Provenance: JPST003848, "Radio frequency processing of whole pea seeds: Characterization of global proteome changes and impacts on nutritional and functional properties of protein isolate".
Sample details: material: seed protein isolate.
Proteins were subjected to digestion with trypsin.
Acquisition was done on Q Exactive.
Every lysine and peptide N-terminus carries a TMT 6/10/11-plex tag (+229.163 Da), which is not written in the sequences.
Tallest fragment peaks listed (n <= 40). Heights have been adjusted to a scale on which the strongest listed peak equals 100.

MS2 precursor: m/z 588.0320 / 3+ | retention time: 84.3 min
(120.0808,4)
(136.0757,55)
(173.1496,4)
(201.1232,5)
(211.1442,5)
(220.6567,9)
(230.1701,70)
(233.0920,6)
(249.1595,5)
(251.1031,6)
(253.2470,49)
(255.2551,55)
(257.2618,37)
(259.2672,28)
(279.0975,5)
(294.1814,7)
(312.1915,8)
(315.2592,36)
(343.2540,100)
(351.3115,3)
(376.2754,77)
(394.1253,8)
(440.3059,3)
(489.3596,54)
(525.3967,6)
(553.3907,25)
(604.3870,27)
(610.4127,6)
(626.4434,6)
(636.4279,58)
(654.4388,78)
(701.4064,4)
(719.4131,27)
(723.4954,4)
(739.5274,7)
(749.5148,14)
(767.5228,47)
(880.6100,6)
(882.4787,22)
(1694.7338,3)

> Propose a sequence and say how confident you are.
IPLTLIYDDIK (high, 99%)

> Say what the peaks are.
b1 343.2540; b4 654.4388; y1 376.2754; intact tag 230.1701; b4-H2O 636.4279; immonium Y 136.0757; y2 489.3596; b5 767.5228; a1 315.2592; y3 604.3870; y4 719.4131; b3 553.3907; y5 882.4787; b5-H2O 749.5148; YDD internal 394.1253; PLT internal 312.1915; a5 739.5274; y3-NH3++ 294.1814; YD-CO internal 251.1031; a3 525.3967; a4 626.4434; b6 880.6100; PL internal 211.1442; YD internal 279.0975; y4-H2O 701.4064; b2 440.3059

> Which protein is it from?
Water stress and hypersensitive response domain-containing protein (KIW84_020624, A0A9D4Y7M1, Pisum sativum), residues 127 to 137.